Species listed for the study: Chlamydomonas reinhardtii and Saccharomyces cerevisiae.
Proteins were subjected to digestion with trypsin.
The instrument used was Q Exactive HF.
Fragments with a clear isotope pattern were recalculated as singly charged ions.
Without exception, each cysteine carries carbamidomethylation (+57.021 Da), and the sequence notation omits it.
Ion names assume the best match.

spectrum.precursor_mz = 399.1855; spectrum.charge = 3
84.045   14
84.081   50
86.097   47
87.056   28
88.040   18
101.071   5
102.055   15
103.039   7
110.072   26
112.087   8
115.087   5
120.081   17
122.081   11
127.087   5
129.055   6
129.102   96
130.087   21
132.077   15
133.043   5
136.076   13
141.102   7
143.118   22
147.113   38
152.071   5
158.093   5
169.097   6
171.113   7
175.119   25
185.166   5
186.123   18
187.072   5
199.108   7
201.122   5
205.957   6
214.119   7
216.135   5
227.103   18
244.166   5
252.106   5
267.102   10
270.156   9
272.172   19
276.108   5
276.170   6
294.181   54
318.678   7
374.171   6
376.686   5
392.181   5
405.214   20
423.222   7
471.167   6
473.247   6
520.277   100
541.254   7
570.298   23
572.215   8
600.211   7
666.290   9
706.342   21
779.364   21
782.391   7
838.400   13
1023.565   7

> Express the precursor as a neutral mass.
1194.535 Da = 3 × (m/z − 1.00728).

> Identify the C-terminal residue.
K, lysine.

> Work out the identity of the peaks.
m/z 84.045: imm(E-H2O)
m/z 84.081: imm(K-NH3)
m/z 87.056: a1
m/z 102.055: imm(E)
m/z 120.081: imm(F)
m/z 129.102: y1-H2O
m/z 130.087: y1-NH3
m/z 133.043: imm(C(cam))
m/z 147.113: y1
m/z 276.170: y2-H2O
m/z 294.181: y2
m/z 374.171: int. PEF
m/z 405.214: y3-H2O
m/z 423.222: y3
m/z 520.277: y4
m/z 541.254: y9++
m/z 706.342: y6

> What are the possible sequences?
NCSKGEPEFK
Est. probability: 0.99

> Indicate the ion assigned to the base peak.
m/z: 520.277 | Ion: y4 | Description: the last 4 residues (PEFK), charge 1+

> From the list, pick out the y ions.
y1, y2, y3, y4, y6 and y9.

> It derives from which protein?
Amidophosphoribosyltransferase (ADE4, P04046, Saccharomyces cerevisiae), residues 239 to 248.